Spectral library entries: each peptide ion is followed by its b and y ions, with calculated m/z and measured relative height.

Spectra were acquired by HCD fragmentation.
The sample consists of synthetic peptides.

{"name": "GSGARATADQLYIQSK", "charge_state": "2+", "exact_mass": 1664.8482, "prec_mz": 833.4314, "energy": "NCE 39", "msms": [[145.061, 30, "b2+"], [147.113, 170, "y1+"], [202.082, 10, "b3+"], [234.145, 370, "y2+"], [273.119, 20, "b4+"], [362.203, 130, "y3+"], [394.188, 60, "b9++"], [429.220, 90, "b5+"], [458.218, 150, "b10++"], [475.287, 90, "y4+"], [500.258, 30, "b6+"], [514.760, 60, "b11++"], [601.305, 60, "b7+"], [638.351, 40, "y5+"], [672.342, 110, "b8+"], [787.369, 999, "b9+"], [915.428, 719, "b10+"], [1028.512, 549, "b11+"], [1191.575, 400, "b12+"], [1304.659, 80, "b13+"], [1432.718, 50, "b14+"], [1519.750, 10, "b15+"]]}

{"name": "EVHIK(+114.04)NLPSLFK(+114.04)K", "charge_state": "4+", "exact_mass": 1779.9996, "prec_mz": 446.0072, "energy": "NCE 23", "msms": [[147.113, 40, "y1+"], [229.118, 30, "b2+"], [268.663, 170, "y3++"], [278.501, 40, "y6+++"], [325.205, 60, "y4++"], [361.203, 50, "b5++"], [366.177, 60, "b3+"], [368.721, 20, "y5++"], [378.208, 20, "b9+++"], [389.251, 340, "y2+"], [417.248, 929, "y6++"], [434.922, 40, "y9+++"], [473.790, 70, "y7++"], [474.767, 240, "b7++"], [518.303, 40, "y11+++"], [523.293, 30, "b8++"], [536.319, 999, "y3+"], [545.639, 30, "b12+++"], [551.326, 50, "y12+++"], [566.809, 240, "b9++"], [623.351, 90, "b10++"], [649.403, 210, "y4+"], [721.399, 60, "b5+"], [736.435, 210, "y5+"], [833.488, 150, "y6+"], [835.442, 30, "b6+"], [948.526, 60, "b7+"]]}

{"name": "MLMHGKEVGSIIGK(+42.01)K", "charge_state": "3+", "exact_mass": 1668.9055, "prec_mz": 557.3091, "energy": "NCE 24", "msms": [[147.113, 80, "y1+"], [244.166, 20, "y4++"], [245.132, 340, "b2+"], [300.708, 20, "y5++"], [317.218, 20, "y2+"], [349.677, 20, "b6++"], [372.734, 20, "y7++"], [374.240, 350, "y3+"], [376.172, 50, "b3+"], [414.199, 80, "b7++"], [422.269, 40, "y8++"], [463.733, 420, "b8++"], [487.324, 649, "y4+"], [492.244, 160, "b9++"], [513.231, 90, "b4+"], [535.760, 220, "b10++"], [579.348, 370, "y11++"], [592.302, 420, "b11++"], [600.408, 160, "y5+"], [647.878, 739, "y12++"], [648.844, 190, "b12++"], [687.440, 170, "y6+"], [698.348, 40, "b6+"], [713.398, 999, "y13++"], [744.461, 470, "y7+"], [762.407, 90, "b14++"], [769.940, 310, "y14++"], [827.390, 80, "b7+"], [843.530, 80, "y8+"], [926.459, 80, "b8+"], [972.572, 20, "y9+"], [983.480, 40, "b9+"], [1070.512, 40, "b10+"], [1183.596, 20, "b11+"]]}

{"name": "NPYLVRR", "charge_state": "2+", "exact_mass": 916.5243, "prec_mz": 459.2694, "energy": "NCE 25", "msms": [[175.119, 919, "y1+"], [212.103, 180, "b2+"], [353.722, 440, "y5++"], [375.166, 210, "b3+"], [402.248, 999, "y6++"], [430.288, 150, "y3+"], [543.373, 300, "y4+"], [706.436, 210, "y5+"], [743.420, 669, "b6+"]]}

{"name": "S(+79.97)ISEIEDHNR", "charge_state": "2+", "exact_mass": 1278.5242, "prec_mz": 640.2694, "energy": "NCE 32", "msms": [[175.119, 140, "y1+"], [281.090, 120, "b2+"], [289.162, 210, "y2+"], [368.122, 60, "b3+"], [392.191, 180, "y6++"], [426.221, 719, "y3+"], [456.712, 40, "y7++"], [500.228, 470, "y8++"], [541.248, 450, "y4+"], [556.770, 30, "y9++"], [670.290, 999, "y5+"], [783.374, 849, "y6+"], [912.417, 430, "y7+"], [999.449, 669, "y8+"]]}

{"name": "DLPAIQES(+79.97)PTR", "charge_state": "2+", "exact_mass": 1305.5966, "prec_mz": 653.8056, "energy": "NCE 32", "msms": [[175.119, 280, "y1+"], [229.118, 150, "b2+"], [326.171, 120, "b3+"], [373.219, 380, "y3+"], [397.208, 80, "b4+"], [539.750, 999, "y9++"], [797.319, 80, "y6+"], [910.403, 390, "y7+"], [981.440, 350, "y8+"], [1078.493, 240, "y9+"]]}